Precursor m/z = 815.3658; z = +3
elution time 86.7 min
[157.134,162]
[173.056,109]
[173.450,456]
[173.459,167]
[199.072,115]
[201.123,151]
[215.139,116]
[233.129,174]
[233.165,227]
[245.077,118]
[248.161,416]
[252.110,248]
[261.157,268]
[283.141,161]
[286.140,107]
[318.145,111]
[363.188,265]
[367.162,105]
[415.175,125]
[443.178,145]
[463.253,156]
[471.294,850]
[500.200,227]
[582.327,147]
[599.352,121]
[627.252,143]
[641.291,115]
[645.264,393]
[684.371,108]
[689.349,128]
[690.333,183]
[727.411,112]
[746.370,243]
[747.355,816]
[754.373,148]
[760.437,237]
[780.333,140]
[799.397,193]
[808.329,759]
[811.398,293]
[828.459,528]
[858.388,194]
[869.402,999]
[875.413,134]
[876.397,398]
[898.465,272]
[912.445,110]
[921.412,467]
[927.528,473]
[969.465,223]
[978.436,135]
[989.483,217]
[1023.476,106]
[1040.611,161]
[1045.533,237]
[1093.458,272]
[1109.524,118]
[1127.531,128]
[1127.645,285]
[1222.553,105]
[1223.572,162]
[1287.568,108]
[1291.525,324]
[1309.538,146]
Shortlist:
1. HNYTEYLGDESFLEGPTENTK - secure
Mods: none | Theoretical neutral mass: 2443.0816 Da | Mass error: -2.5 ppm | Cleavages seen: 12 of 20 | Protein match: Formate acetyltransferase (pflB, D5RDZ7)
Peaks accounted for:
y2 248.161
y6 689.349
y7 746.370
y8 875.413
b2 252.110
b3 415.175
b5 645.264
b6 808.329
b7 921.412
b8 978.436
b9 1093.458
b11 1309.538
y8-NH3 858.388
b5-H2O 627.252
b11-H2O 1291.525
a6 780.333
prec²⁺ 1222.553
internal LGD 286.140
Likely interfering peptide: AIGPYSLVTQQPLGGK, 2+, precursor 814.96. Ions: y3 261.157, y5 471.294, y6 599.352, y7 727.411, y8 828.459, y9 927.528, y10 1040.611, y11 1127.645

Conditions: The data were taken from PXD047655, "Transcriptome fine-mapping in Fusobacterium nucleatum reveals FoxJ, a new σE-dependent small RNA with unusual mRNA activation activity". Sample origin: Fusobacterium nucleatum subsp. nucleatum ATCC 23726. Sample conditions: strain: ATCC 23726; material: cells; genome: NZ_CP028109.1. Proteolysis: trypsin. The spectra come from Orbitrap Fusion, and fragmentation was by HCD.